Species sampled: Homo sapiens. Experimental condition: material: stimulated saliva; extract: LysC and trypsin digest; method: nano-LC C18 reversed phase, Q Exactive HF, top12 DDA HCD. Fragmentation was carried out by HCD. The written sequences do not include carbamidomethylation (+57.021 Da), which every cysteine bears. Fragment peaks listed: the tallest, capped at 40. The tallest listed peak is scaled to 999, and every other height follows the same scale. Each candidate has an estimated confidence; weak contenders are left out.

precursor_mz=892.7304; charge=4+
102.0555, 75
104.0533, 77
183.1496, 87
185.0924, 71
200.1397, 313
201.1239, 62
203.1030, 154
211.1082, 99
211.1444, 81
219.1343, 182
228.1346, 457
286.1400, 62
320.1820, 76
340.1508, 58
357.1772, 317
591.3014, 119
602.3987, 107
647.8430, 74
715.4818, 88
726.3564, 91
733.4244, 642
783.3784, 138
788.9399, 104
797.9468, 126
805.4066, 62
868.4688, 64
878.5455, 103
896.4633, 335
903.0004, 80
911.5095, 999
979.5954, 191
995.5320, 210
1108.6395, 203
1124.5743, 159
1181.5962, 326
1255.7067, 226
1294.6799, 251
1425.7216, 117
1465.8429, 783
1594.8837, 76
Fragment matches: 602.3987 [y(5)], 715.4818 [y(6)], 878.5455 [y(7)], 979.5954 [y(8)], 1108.6395 [y(9)], 1255.7067 [y(10)], 1465.8429 [y(12)], 733.4244 [y(12)++], 1594.8837 [y(13)], 797.9468 [y(13)++], 911.5095 [y(15)++], 200.1397 [y(3)-NH3++], 788.9399 [y(13)-H2O++], 903.0004 [y(15)-NH3++], 320.1820 [b(5)-NH3++], 1124.5743 [b(9)-NH3], 183.1496 [int PL-CO], 185.0924 [int TT-H2O], 201.1239 [int LS], 203.1030 [int TT], 211.1444 [int PL], 228.1346 [int NL], 357.1772 [int NLE], 102.0555 [E immonium]
Peptide matches:
1. KWN(deam)LLQQQTTTTSSKNLEPLFETYLSVLRK: 30%
2. KWNLLQQ(deam)QTTTTSSKNLEPLFETYLSVLRK: 15%
3. KWNLLQ(deam)QQTTTTSSKNLEPLFETYLSVLRK: 15%
4. KWNLLQQQ(deam)TTTTSSKNLEPLFETYLSVLRK: 15%
The site of the modification is ambiguous.
Measured neutral mass: 3566.892 Da